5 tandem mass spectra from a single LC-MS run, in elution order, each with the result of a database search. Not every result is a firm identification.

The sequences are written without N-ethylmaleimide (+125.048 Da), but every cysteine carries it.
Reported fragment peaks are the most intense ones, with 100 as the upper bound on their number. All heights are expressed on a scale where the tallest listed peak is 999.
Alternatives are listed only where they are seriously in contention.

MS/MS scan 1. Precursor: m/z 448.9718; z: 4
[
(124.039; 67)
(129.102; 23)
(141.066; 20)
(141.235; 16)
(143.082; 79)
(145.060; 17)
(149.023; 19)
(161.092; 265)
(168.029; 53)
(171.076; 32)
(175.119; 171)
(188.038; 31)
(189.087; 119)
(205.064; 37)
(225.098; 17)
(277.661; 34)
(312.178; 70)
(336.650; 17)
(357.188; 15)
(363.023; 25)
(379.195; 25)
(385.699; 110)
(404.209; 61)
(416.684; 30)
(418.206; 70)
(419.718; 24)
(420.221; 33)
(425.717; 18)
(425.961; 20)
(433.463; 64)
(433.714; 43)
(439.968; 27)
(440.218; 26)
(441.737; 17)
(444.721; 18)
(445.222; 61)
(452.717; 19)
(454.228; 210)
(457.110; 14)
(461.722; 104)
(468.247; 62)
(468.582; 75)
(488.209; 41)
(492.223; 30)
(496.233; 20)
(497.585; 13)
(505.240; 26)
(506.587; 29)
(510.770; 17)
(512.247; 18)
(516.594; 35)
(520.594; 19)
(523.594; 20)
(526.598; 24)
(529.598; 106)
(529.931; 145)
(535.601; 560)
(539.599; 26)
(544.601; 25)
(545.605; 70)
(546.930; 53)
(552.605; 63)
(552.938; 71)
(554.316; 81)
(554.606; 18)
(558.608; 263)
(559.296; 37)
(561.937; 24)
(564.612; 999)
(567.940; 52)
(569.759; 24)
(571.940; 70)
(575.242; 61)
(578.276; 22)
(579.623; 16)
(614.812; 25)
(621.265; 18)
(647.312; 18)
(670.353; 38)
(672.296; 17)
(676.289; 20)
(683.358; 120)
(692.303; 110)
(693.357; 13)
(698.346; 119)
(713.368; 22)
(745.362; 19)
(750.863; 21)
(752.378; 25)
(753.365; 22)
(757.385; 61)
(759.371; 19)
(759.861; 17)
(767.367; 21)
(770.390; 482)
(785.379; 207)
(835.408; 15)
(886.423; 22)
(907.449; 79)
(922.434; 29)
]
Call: TSSDREPLHSEK(gg)HR
Certainty: confident
Next best: nothing close
Molecular formula: C72H117N27O27 | Observed mass: 1791.858 Da
Assignments: 161.092 (a(2)) | 171.076 (b(2)-H2O) | 175.119 (y(1)) | 189.087 (b(2)) | 225.098 (int HS) | 277.661 (y(3)(2+)) | 312.178 (y(2)) | 385.699 (y(5)(2+)) | 445.222 (y(6)-H2O(2+)) | 454.228 (y(6)(2+)) | 468.247 (y(10)(3+)) | 468.582 (y(10)(3+) M+1) | 488.209 (int SDRE) | 506.587 (y(11)(3+)) | 510.770 (y(7)(2+)) | 512.247 (b(9)(2+)) | 535.601 (y(12)(3+)) | 554.316 (y(3)) | 559.296 (y(8)(2+)) | 564.612 (y(13)(3+)) | 614.812 (y(9)-H2O(2+)) | 676.289 (b(6)) | 683.358 (y(4)) | 693.357 (y(10)-NH3(2+)) | 750.863 (y(11)-NH3(2+)) | 752.378 (y(5)-H2O) | 753.365 (y(5)-NH3) | 770.390 (y(5)) | 886.423 (b(8)) | 907.449 (y(6))

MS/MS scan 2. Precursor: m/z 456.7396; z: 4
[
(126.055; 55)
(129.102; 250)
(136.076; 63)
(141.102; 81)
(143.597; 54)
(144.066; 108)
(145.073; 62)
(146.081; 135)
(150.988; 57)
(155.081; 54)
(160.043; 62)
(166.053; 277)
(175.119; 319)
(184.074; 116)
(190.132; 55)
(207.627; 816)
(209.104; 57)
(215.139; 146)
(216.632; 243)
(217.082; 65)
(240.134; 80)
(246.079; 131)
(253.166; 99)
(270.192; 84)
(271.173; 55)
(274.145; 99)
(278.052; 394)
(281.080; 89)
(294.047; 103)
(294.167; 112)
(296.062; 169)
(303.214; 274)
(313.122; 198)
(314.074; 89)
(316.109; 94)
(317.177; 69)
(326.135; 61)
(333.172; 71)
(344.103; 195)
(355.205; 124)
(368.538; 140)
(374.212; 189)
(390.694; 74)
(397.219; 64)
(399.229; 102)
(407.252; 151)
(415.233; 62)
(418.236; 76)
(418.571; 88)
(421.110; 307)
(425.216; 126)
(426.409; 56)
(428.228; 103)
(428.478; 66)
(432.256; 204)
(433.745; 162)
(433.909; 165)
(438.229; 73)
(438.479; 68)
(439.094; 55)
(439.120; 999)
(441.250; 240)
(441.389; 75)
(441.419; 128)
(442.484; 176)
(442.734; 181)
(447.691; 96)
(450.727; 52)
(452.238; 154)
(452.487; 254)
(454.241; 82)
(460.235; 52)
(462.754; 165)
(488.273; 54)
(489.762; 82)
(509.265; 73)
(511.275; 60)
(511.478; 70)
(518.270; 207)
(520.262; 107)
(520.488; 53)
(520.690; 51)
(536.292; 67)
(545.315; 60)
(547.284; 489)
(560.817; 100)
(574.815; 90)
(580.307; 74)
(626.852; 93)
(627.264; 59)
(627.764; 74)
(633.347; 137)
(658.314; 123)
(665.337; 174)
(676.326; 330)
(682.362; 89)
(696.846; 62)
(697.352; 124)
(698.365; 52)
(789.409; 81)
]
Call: LRHEEK(gg)QIEDEKR
Certainty: confident
Next best: nothing close
Molecular formula: C75H126N26O27 | Observed mass: 1822.929 Da
Assignments: 143.597 (y(2)-NH3(2+)) | 175.119 (y(1)) | 207.627 (y(3)-H2O(2+)) | 216.632 (y(3)(2+)) | 253.166 (b(2)-NH3) | 270.192 (b(2)) | 274.145 (y(4)(2+)) | 303.214 (y(2)) | 333.172 (b(5)(2+)) | 407.252 (b(3)) | 415.233 (y(3)-NH3) | 432.256 (y(3)) | 450.727 (y(7)-NH3(2+)) | 452.238 (p-H2O(4+)) | 452.487 (p-NH3(4+)) | 454.241 (b(6)(2+)) | 509.265 (b(7)-H2O(2+)) | 518.270 (b(7)(2+)) | 536.292 (b(4)) | 547.284 (y(4)) | 574.815 (b(8)(2+)) | 580.307 (y(8)(2+)) | 658.314 (y(5)-H2O) | 665.337 (b(5)) | 676.326 (y(5)) | 696.846 (b(10)(2+)) | 789.409 (y(6))

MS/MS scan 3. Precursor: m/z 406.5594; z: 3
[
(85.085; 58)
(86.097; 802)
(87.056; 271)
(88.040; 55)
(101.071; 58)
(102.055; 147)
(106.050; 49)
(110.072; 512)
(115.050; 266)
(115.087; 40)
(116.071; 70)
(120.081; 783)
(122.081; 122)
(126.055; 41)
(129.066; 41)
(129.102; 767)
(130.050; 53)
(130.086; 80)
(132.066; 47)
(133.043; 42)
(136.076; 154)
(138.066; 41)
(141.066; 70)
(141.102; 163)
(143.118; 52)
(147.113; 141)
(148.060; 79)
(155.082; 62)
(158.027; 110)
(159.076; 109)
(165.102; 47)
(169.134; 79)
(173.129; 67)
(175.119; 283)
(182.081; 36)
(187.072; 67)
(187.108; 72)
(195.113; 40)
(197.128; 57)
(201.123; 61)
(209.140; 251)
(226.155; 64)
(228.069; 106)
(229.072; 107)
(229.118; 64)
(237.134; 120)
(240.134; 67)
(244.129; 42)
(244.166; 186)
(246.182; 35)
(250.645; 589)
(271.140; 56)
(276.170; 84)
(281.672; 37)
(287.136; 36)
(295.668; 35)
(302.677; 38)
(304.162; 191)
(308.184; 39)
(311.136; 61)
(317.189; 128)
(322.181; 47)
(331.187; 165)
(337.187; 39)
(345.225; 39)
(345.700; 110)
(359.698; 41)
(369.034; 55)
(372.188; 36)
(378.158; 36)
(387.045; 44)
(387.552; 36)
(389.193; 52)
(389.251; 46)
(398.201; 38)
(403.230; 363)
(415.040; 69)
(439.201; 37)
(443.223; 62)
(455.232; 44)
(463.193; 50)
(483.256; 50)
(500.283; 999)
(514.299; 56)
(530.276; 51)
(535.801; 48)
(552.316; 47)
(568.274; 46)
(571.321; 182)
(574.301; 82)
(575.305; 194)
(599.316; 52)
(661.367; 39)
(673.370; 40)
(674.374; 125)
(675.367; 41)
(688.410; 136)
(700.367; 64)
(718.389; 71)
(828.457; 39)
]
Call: FKK(gg)EAPVER
Certainty: possible
Next best: FK(gg)KEAPVER [possible]
Observed mass: 1216.656 Da
Assignments (best match): 102.055 (imm E) | 120.081 (imm F) | 175.119 (y(1)) | 250.645 (y(4)(2+)) | 276.170 (b(2)) | 287.136 (y(2)-NH3) | 304.162 (y(2)) | 359.698 (b(5)(2+)) | 403.230 (y(3)) | 443.223 (int K(gg)EA) | 483.256 (y(4)-NH3) | 500.283 (y(4)) | 535.801 (y(8)(2+)) | 571.321 (y(5)) | 700.367 (y(6)) | 718.389 (b(5))

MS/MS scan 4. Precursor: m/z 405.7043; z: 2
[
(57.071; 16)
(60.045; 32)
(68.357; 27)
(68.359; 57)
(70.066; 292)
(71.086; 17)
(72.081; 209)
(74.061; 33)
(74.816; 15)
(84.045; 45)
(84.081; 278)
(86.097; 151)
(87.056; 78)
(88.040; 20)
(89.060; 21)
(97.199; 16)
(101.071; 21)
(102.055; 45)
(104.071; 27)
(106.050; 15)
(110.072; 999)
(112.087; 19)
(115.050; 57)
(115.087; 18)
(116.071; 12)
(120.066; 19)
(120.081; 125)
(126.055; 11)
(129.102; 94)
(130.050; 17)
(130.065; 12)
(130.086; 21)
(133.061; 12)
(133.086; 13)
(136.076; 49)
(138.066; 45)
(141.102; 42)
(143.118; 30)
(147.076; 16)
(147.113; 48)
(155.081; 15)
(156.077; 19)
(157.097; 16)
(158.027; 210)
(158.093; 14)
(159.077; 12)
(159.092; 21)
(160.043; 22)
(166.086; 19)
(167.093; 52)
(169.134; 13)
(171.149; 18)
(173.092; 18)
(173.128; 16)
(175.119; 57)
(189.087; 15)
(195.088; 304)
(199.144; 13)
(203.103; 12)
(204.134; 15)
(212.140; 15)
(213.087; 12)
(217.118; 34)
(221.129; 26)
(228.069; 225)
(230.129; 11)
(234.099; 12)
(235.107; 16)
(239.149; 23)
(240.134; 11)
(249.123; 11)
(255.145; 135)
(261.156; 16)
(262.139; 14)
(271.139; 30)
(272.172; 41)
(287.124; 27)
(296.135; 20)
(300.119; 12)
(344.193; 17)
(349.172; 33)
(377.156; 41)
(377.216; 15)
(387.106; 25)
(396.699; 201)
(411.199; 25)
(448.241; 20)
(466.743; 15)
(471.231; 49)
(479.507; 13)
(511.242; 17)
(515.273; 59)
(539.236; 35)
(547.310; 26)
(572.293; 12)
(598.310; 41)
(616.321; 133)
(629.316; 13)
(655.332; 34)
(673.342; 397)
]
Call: HGTGWPR
Certainty: possible
Next best: nothing close
Observed mass: 809.394 Da
Assignments: 70.066 (imm P) | 74.061 (imm T) | 110.072 (imm H) | 112.087 (imm R-NH3) | 158.093 (y(1)-NH3) | 159.077 (int GT) | 159.092 (imm W) | 167.093 (a(2)) | 175.119 (y(1)) | 195.088 (b(2)) | 255.145 (y(2)-NH3) | 272.172 (y(2)) | 296.135 (b(3)) | 396.699 (p-H2O(2+)) | 511.242 (a(5)) | 515.273 (y(4)) | 539.236 (b(5)) | 598.310 (y(5)-H2O) | 616.321 (y(5)) | 655.332 (y(6)-H2O) | 673.342 (y(6))

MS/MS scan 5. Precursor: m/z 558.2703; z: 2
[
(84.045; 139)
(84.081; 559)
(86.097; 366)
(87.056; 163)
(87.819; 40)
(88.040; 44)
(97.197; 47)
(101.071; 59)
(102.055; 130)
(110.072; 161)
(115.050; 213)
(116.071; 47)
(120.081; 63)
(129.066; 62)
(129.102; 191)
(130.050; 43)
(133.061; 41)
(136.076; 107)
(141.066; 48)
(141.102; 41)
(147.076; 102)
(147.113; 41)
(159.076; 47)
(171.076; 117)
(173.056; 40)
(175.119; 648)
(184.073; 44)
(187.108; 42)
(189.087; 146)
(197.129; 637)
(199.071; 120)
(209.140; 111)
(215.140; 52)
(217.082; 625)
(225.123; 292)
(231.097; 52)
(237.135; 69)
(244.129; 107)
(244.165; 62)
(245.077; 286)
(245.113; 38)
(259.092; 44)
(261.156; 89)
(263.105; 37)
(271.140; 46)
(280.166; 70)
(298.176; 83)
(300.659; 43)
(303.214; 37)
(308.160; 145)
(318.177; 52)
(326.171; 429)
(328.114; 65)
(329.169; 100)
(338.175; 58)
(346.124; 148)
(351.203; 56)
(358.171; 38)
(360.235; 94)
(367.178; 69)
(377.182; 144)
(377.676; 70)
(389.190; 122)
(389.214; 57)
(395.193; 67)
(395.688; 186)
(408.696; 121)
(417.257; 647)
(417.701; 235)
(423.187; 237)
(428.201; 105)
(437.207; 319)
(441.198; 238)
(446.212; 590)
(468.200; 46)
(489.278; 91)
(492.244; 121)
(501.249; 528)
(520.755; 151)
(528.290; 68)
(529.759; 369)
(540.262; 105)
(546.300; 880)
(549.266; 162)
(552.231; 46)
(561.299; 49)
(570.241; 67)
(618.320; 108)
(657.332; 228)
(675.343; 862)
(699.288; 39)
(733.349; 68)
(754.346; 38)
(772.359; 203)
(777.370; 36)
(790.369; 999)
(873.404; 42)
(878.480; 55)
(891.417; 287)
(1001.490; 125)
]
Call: (pyro)-QLTDEEK(gg)R
Certainty: probable
Next best: nothing close
Molecular formula: C45H74N14O19 | Observed mass: 1114.526 Da
Assignments: 84.045 (a(1)) | 86.097 (imm L/I) | 88.040 (imm D) | 101.071 (imm Q) | 102.055 (imm E) | 175.119 (y(1)) | 189.087 (int TD-CO) | 197.129 (a(2)) | 199.071 (int TD-H2O) | 215.140 (int LT) | 217.082 (int TD) | 225.123 (b(2)) | 231.097 (int EE-CO) | 245.077 (int DE) | 259.092 (int EE) | 298.176 (a(3)) | 308.160 (b(3)-H2O) | 326.171 (b(3)) | 328.114 (int TDE-H2O) | 329.169 (y(4)-H2O(2+)) | 338.175 (y(4)(2+)) | 346.124 (int TDE) | 395.688 (y(5)(2+)) | 417.257 (y(2)) | 423.187 (b(4)-H2O) | 437.207 (y(6)-H2O(2+)) | 441.198 (b(4)) | 446.212 (y(6)(2+)) | 528.290 (y(3)-H2O) | 546.300 (y(3)) | 549.266 (p-H2O(2+)) | 552.231 (b(5)-H2O) | 570.241 (b(5)) | 657.332 (y(4)-H2O) | 675.343 (y(4)) | 699.288 (b(6)) | 772.359 (y(5)-H2O) | 790.369 (y(5)) | 873.404 (y(6)-H2O) | 891.417 (y(6))

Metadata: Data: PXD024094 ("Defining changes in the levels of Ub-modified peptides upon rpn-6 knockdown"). Biological source: Caenorhabditis elegans. Recorded for this sample: material: whole worms; genotype: wild type; time: day 5 of adulthood; extract: diGly (K-ε-GG) peptide enrichment; treatment: rpn-6 RNAi. Digestion enzyme: trypsin. Fragment spectra were generated by HCD and measured on Q Exactive HF.